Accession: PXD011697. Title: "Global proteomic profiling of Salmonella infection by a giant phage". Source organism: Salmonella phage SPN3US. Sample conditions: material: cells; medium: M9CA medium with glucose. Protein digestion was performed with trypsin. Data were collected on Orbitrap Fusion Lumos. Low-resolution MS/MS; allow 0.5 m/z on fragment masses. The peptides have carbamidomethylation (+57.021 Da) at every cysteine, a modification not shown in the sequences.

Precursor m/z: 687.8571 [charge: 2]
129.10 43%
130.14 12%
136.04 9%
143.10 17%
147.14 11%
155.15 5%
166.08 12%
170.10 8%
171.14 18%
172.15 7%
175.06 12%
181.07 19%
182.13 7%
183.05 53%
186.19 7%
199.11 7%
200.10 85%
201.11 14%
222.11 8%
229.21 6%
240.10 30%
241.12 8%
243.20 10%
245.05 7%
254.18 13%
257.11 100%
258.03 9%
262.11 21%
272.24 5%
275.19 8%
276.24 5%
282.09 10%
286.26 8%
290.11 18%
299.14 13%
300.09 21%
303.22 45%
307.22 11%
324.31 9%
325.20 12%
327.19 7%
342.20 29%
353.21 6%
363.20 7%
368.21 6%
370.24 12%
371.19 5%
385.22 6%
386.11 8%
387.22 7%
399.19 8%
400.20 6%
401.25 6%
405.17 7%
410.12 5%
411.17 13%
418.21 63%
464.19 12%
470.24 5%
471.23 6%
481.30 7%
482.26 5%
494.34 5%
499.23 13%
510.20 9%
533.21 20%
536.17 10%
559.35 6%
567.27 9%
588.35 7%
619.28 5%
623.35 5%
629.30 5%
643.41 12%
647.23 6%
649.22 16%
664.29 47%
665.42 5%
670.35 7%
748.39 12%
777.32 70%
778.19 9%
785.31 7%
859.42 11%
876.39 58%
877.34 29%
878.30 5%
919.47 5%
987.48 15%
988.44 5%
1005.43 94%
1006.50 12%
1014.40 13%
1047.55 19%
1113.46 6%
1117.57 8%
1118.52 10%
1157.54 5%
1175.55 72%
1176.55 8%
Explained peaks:
129.10 y1-H2O
147.14 y1
183.05 b2-NH3
200.10 b2
229.21 a3
240.10 b3-NH3
257.11 b3
303.22 y2
342.20 a4
353.21 b4-NH3
370.24 b4
418.21 y3
471.23 a5
481.30 b5-H2O
499.23 b5
533.21 y4
588.35 y10²⁺
647.23 y5-NH3
664.29 y5
665.42 y5 13C
777.32 y6
778.19 y6 13C
859.42 y7-NH3
876.39 y7
877.34 y7 13C
987.48 y8-H2O
1005.43 y8
1006.50 y8 13C
1118.52 y9
1157.54 y10-H2O
1175.55 y10
1176.55 y10 13C
Shortlist:
1. AQGIEVLMDDRK (0.99)
Chemical formula: C57H99N17O20S
Explained intensity: 61%
Bonds covered: 10 of 11
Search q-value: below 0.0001
Order not fixed by the main ion series: A1-Q2